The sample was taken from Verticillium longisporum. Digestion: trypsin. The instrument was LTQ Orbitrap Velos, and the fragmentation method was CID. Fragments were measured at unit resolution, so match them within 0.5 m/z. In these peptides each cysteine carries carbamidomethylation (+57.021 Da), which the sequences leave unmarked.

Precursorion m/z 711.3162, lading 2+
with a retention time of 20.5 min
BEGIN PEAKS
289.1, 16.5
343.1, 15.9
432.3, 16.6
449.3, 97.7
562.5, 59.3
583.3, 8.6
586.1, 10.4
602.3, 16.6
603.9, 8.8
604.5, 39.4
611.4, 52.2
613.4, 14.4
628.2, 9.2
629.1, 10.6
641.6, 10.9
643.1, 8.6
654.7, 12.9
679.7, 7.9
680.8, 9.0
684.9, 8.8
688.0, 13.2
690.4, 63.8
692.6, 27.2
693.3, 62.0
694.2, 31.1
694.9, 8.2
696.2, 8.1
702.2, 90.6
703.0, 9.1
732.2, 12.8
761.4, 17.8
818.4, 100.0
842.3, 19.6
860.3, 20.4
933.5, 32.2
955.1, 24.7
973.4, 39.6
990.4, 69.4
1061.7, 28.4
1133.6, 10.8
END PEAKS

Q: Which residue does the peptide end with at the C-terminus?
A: R = arginine.

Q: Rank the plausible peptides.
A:
1. LSCAGDGAQICGGR, 0.99

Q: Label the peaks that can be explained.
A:
289.1	y3
449.3	y4
562.5	y5
690.4	y6
761.4	y7
818.4	y8
933.5	y9
990.4	y10
1061.7	y11
611.4	y12++
654.7	y13++
432.3	b4
604.5	b6
732.2	b8
860.3	b9
973.4	b10
1133.6	b11
343.1	b3-H2O
586.1	b6-H2O
842.3	b9-H2O
702.2	prec-H2O++

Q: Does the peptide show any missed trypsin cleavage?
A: No missed cleavages.

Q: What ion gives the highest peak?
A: You are looking at y8 at m/z 818.4, which corresponds to the last 8 residues (GAQICGGR), charge 1+.

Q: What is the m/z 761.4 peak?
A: Identity of m/z 761.4: y7 - the last 7 residues (AQICGGR), charge 1+.

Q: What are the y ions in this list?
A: y3, y4, y5, y6, y7, y8, y9, y10, y11, y12 and y13.